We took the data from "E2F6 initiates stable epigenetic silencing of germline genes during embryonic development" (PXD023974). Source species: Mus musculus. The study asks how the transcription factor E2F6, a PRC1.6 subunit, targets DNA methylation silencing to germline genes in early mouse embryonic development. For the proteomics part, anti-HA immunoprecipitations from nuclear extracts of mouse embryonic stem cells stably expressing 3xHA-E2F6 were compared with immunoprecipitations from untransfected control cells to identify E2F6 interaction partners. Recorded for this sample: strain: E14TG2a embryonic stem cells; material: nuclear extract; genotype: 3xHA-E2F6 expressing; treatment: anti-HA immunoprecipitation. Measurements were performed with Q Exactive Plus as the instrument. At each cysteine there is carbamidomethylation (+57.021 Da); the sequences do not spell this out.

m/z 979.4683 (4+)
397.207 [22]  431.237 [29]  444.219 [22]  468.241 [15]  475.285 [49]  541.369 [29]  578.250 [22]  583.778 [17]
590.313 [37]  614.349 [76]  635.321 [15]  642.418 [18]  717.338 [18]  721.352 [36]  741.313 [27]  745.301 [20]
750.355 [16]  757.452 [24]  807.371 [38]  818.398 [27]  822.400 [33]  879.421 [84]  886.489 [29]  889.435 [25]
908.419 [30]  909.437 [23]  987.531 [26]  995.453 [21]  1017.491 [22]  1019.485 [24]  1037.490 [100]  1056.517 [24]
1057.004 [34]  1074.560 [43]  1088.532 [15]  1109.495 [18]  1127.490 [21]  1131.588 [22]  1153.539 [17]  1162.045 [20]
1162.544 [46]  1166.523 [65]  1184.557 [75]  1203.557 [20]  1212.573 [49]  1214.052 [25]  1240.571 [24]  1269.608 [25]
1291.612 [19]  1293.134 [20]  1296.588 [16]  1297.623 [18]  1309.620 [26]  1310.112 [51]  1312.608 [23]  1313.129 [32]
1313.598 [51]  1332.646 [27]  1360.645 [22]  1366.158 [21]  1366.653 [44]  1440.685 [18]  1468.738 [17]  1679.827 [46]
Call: VLTKVTDETSGCSLTCAQFHPDGLIFGTGTMDSQIK (prob. 99%)
Modified residues: only the fixed ones | Chemical formula: C167H268N44O58S3 | Backbone bonds with an ion: 19 of 35 | Protein match: Pre-mRNA-processing factor 19 (Prpf19, Q99KP6) | Residues: 340-375
Peak identities: y4 = 475.285; b5 = 541.369; y11-H2O 2+ = 583.778; y5 = 590.313; b6 = 642.418; y6 = 721.352; b7 = 757.452; y7 = 822.400; y8 = 879.421; b8 = 886.489; b9 = 987.531; y10-H2O = 1019.485; y10 = 1037.490; b10 = 1074.560; b11 = 1131.588; y21-NH3 2+ = 1153.539; y21 2+ = 1162.045; y21 2+ iso1 = 1162.544; y11 = 1184.557; y22-H2O 2+ = 1203.557; y22 2+ = 1212.573; b12 = 1291.612; b24 2+ = 1309.620; b24 2+ iso1 = 1310.112; y24 2+ = 1312.608; y24 2+ iso1 = 1313.129; b13-H2O = 1360.645; b25 2+ = 1366.158; b25 2+ iso1 = 1366.653; y16 = 1679.827